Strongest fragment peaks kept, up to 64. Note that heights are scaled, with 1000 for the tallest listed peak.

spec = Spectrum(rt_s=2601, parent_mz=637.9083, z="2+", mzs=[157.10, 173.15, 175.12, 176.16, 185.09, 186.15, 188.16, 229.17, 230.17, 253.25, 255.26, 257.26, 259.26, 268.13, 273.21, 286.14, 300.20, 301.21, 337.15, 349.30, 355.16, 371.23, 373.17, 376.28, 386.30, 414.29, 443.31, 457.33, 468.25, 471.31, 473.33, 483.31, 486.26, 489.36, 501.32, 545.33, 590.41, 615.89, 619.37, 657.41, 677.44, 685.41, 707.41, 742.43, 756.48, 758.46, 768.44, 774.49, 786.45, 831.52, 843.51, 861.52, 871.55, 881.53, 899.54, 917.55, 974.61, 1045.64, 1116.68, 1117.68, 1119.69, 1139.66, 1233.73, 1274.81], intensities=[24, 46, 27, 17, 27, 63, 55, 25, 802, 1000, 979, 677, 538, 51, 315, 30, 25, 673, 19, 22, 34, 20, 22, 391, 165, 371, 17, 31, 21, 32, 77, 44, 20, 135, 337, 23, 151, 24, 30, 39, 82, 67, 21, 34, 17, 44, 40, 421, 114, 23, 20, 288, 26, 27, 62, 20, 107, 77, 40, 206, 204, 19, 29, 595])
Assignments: {"y1": 376.28, "y2": 489.36, "y3": 590.41, "y4": 677.44, "y5": 774.49, "y6": 861.52, "y7": 974.61, "b1": 301.21, "b2": 414.29, "b3": 501.32, "b5": 685.41, "b6": 786.45, "b7": 899.54, "y5-H2O": 756.48, "y6-H2O": 843.51, "b3-H2O": 483.31, "b6-H2O": 768.44, "b7-H2O": 881.53, "a1": 273.21, "a2": 386.30, "a3": 473.33, "a5": 657.41, "a6": 758.46, "a7": 871.55, "precursor": 1274.81, "int PST-H2O": 268.13, "int PST": 286.14, "int SPST": 373.17, "tag ion": 230.17}
Interpretation: (+229.16)-AISPSTIK(+229.16)
ID confidence: secure
Calculated monoisotopic mass: 1273.8011 Da | Source protein: Chalcone-flavonone isomerase family protein (KIW84_052157, A0A9D5AEJ6) | Observed mass: 1273.802 Da | Order taken from the database: none

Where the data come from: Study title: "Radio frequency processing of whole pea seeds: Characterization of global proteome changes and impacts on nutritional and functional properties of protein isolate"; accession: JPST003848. Source species: Lathyrus oleraceus subsp. oleraceus. Experimental condition: material: seed protein isolate. The peptides come from proteins digested with trypsin. Recorded on Q Exactive.